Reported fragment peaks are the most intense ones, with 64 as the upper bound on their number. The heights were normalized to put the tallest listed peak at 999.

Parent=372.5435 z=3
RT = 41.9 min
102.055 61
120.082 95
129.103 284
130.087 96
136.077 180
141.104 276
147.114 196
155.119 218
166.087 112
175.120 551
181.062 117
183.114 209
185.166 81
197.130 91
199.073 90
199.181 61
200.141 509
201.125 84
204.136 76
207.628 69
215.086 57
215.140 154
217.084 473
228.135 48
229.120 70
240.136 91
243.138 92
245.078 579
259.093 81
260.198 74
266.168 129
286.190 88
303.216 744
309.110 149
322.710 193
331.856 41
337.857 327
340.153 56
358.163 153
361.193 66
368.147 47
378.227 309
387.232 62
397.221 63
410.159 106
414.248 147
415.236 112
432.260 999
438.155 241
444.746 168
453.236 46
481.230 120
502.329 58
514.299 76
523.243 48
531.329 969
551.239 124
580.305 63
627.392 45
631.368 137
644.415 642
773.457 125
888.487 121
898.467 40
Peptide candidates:
- NIDELVEKR: 0.99
Mods: none; Chemical formula: C47H82N14O17; Theoretical neutral mass: 1114.5982 Da; Precursor error: +9.3 ppm; Backbone bonds with an ion: 7 of 8; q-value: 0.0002; Precursor neutral mass: 1114.609 Da
Explained peaks: imm E = 102.055; y1 = 175.120; a2 = 200.141; int ID-CO = 201.125; y3-H2O²⁺ = 207.628; int EL-CO = 215.140; int DE-CO = 217.084; b2 = 228.135; int ID = 229.120; int EL = 243.138; int DE = 245.078; y4²⁺ = 266.168; y2-NH3 = 286.190; y2 = 303.216; y5²⁺ = 322.710; int IDE-H2O = 340.153; int IDE = 358.163; y6-H2O²⁺ = 378.227; y6²⁺ = 387.232; y3-H2O = 414.248; y3-NH3 = 415.236; y3 = 432.260; y7²⁺ = 444.746; y4-NH3 = 514.299; y4 = 531.329; y5-NH3 = 627.392; y5 = 644.415; y6 = 773.457; y7 = 888.487

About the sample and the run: Proteolytic enzyme: trypsin. Which instrument and fragmentation? Orbitrap Fusion Lumos and HCD.